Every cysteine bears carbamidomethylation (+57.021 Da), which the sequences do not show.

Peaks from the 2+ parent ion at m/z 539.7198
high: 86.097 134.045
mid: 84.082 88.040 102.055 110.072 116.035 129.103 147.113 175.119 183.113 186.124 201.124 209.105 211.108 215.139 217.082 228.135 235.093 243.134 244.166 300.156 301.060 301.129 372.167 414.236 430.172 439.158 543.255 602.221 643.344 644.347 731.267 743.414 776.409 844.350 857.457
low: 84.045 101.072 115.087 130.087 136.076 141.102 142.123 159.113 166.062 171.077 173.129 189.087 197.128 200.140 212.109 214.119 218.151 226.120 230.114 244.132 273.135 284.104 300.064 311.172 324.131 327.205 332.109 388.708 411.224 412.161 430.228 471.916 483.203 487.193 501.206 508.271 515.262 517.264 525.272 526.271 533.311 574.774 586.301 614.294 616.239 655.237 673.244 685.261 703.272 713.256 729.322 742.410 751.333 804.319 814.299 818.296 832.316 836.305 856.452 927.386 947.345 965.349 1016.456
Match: IEYHADDTD
Probability correct: 99%
Elemental formula: C45H63N11O20 | Monoisotopic mass: 1077.4251 Da | Mass error: -0.0 ppm | Bond coverage: 8 of 8 | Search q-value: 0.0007 | Protein match: Biotin carboxylase (SMACR_09567, A0A8S8ZG96) | Organism: Sordaria macrospora | Neutral mass: 1077.425 Da | Termini: one end was not made by the enzyme
Fragment assignments: 134.045 y1 +D, 235.093 y2 +T, 673.244 y6, 836.305 y7 +Y, 965.349 y8 +E, 243.134 b2 +IE, 543.255 b4 +YH, 614.294 b5 +A, 729.322 b6 +D, 844.350 b7 +D, 116.035 y1-H2O, 217.082 y2-H2O, 332.109 y3-H2O, 655.237 y6-H2O, 818.296 y7-H2O, 947.345 y8-H2O, 927.386 b8-H2O, 215.139 a2, 515.262 a4, 586.301 a5, 324.131 HAD internal, 372.167 YHA internal, 412.161 EYH-H2O internal, 430.172 EYH internal, 439.158 HADD internal, 487.193 YHAD internal, 501.206 EYHA internal, 84.045 Imm-E-H2O, 86.097 Imm-L/I, 88.040 Imm-D, 102.055 Imm-E, 110.072 Imm-H, 136.076 Imm-Y

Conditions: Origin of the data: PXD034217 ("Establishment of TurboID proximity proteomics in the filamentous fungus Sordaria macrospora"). The sample comes from Sordaria macrospora. Recorded for this sample: material: mycelium; medium: Sordaria Westergaard's medium with 50 nM biotin and 40 mg/L arginine; time: 4 days growth; treatment: biotin boost 10 µM, 30 min; extract: biotin affinity purification (Strep-Tactin). The peptides result from digestion with trypsin. Which instrument? Q Exactive HF. Multiply charged fragments may be listed at their singly charged m/z, since the data were charge-deconvoluted.